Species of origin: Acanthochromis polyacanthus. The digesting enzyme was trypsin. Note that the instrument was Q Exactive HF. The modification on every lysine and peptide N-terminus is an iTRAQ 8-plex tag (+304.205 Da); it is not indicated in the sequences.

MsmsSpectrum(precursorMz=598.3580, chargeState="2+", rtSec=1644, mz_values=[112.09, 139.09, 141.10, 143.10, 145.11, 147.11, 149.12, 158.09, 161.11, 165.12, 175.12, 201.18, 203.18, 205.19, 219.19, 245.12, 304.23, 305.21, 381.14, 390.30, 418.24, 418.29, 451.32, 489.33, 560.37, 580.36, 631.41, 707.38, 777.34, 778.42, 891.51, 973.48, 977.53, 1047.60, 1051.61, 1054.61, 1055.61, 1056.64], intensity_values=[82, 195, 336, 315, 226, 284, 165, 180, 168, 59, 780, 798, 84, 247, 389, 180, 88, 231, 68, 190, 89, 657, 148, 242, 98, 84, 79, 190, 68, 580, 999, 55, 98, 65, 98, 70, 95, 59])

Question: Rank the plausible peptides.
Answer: LAAAFGVSR (confidence 99%)

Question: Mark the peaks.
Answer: y1 175.12 | y4 418.24 | y7 707.38 | y8 778.42 | b1 418.29 | b2 489.33 | b3 560.37 | b4 631.41 | y1-NH3 158.09 | y2-NH3 245.12 | a1 390.30 | imm R-NH3 112.09 | cleaved tag 305.21

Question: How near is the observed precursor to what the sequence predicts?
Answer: The m/z calculates to 598.3587, so the error is -1.1 ppm.

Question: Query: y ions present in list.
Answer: y1, y4, y7 and y8.